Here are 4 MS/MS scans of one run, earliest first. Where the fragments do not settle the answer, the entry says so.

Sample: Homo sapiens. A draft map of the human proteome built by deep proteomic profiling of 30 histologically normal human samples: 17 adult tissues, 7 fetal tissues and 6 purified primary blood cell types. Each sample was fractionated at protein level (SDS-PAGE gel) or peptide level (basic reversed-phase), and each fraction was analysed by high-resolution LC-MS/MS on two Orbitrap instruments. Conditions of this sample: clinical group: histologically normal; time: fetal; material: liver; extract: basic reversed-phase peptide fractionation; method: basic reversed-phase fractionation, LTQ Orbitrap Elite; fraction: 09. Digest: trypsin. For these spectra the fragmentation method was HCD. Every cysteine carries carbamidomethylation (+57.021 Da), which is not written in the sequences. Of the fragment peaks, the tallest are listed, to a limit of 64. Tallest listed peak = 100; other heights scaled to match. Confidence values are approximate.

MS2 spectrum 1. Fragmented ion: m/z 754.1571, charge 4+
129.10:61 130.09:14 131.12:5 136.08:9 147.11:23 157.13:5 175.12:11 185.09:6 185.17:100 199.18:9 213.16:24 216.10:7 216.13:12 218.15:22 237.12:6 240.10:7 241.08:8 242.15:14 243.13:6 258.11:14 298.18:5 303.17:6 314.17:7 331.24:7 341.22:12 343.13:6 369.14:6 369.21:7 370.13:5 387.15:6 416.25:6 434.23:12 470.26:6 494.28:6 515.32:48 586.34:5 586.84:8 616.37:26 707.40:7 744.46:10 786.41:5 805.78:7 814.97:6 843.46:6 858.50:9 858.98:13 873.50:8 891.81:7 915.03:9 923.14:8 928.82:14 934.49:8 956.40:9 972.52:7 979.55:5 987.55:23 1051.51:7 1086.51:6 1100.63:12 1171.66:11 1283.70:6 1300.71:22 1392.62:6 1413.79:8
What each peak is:
- 129.10: y1-H2O
- 130.09: y1-NH3
- 147.11: y1
- 185.09: internal PS
- 185.17: a2
- 213.16: b2
- 216.10: internal SQ
- 216.13: internal SK
- 218.15: y2
- 240.10: internal QE-H2O
- 242.15: internal LQ
- 243.13: internal EI
- 258.11: internal QE
- 298.18: internal PSL
- 303.17: internal SSK
- 314.17: internal IEA
- 331.24: y3
- 341.22: b3
- 369.14: internal QEE-H2O
- 369.21: internal PSLA
- 387.15: internal QEE
- 416.25: internal ISSK
- 470.26: b4
- 494.28: y9++
- 515.32: y5
- 586.34: y11++
- 616.37: y6
- 707.40: y13++
- 744.46: y7
- 805.78: y22+++
- 814.97: y15++
- 873.50: y8
- 891.81: y24+++
- 915.03: y17++
- 934.49: y25+++
- 979.55: y18++
- 987.55: y9
- 1100.63: y10
- 1171.66: y11
- 1283.70: y12-NH3
- 1300.71: y12
- 1413.79: y13
Peptide: VLQEESQNKEISSKIEALNEKTPSLAK
Assignment confidence: high

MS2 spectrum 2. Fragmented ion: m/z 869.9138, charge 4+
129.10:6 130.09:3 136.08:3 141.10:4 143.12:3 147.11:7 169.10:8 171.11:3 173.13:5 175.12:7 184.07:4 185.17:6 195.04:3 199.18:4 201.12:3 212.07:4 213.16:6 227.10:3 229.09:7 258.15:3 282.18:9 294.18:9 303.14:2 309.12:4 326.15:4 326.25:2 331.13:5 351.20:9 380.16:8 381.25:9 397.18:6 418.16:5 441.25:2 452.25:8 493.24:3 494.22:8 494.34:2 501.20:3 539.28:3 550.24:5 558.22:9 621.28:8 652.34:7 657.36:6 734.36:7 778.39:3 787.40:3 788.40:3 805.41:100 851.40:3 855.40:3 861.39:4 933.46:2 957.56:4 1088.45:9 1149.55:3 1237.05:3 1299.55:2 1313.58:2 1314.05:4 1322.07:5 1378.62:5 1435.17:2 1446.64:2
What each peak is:
- 136.08: Y immonium
- 141.10: internal PA-CO
- 143.12: internal IG-CO
- 169.10: internal PA
- 171.11: internal IG
- 175.12: y1
- 185.17: internal IV-CO
- 212.07: b2-NH3
- 213.16: internal IV
- 229.09: b2
- 282.18: internal PAI
- 309.12: b3-NH3
- 326.15: b3
- 326.25: internal IVI
- 380.16: b4-NH3
- 381.25: internal PAIV
- 397.18: b4
- 493.24: b5-NH3
- 494.34: internal PAIVI
- 550.24: y4
- 621.28: y5
- 734.36: y6
- 933.46: y8
Peptide: NNPAIVIIGNN(deam)GQIHYDHQNDGASQALASCQR
Assignment confidence: very low
Other contenders: NNPAIVIIGNNGQIHYDHQN(deam)DGASQALASCQR (very low); NNPAIVIIGN(deam)NGQIHYDHQNDGASQALASCQR (very low)
Positional isomers that this scan does not fully resolve.

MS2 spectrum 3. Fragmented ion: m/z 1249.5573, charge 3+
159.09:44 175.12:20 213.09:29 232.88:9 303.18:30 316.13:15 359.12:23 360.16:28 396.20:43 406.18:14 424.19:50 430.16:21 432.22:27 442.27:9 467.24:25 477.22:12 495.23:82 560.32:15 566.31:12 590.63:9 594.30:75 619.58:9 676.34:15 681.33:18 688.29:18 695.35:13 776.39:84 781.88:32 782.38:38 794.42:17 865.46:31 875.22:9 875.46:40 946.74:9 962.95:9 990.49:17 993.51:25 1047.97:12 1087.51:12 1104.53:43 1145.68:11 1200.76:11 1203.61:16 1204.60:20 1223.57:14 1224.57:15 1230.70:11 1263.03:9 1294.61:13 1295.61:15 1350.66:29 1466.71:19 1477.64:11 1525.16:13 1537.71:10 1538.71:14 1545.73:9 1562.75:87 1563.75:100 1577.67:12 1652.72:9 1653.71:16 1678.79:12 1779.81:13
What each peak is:
- 159.09: W immonium
- 175.12: y1
- 213.09: internal DP
- 303.18: y2
- 316.13: internal WE
- 359.12: internal QDD
- 360.16: internal PDF
- 396.20: a5
- 406.18: b5-H2O
- 424.19: b5
- 430.16: internal AQDD
- 432.22: y3
- 467.24: a6
- 477.22: b6-H2O
- 495.23: b6
- 560.32: y4
- 566.31: a7
- 594.30: b7
- 681.33: b8
- 688.29: internal PDFVND
- 776.39: y6
- 781.88: y13++
- 782.38: y13++ M+1
- 794.42: b9
- 865.46: b10
- 875.46: y7
- 990.49: y8
- 993.51: b11
- 1087.51: y9-NH3
- 1104.53: y9
- 1203.61: y10
- 1204.60: y10 M+1
- 1223.57: b13
- 1224.57: b13 M+1
- 1263.03: b25-H2O++
- 1294.61: b14
- 1295.61: b14 M+1
- 1350.66: y11
- 1537.71: b17
- 1538.71: b17 M+1
- 1545.73: y13-NH3
- 1562.75: y13
- 1563.75: y13 M+1
- 1652.72: b18
- 1653.71: b18 M+1
Peptide: ASAGHAVSIAQDDAGADDWETDPDFVNDVSEKEQR as its M+1 isotope
Assignment confidence: fairly high

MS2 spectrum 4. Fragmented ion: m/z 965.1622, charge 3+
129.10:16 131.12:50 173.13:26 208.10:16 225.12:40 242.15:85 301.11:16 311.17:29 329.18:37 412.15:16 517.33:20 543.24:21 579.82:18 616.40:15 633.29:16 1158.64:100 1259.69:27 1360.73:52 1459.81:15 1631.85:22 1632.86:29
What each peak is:
- 129.10: y1-H2O
- 225.12: b2-NH3
- 242.15: b2
- 301.11: internal QGD
- 311.17: b3-H2O
- 329.18: b3
- 517.33: y4
- 543.24: internal PTSEQ
- 579.82: y10++
- 616.40: y5
- 1158.64: y10
- 1259.69: y11
- 1360.73: y12
- 1459.81: y13
- 1631.85: y15
- 1632.86: y15 M+1
Peptide: LQSLDTSFLEQGDVTTPTSEQVEKLK
Assignment confidence: fairly high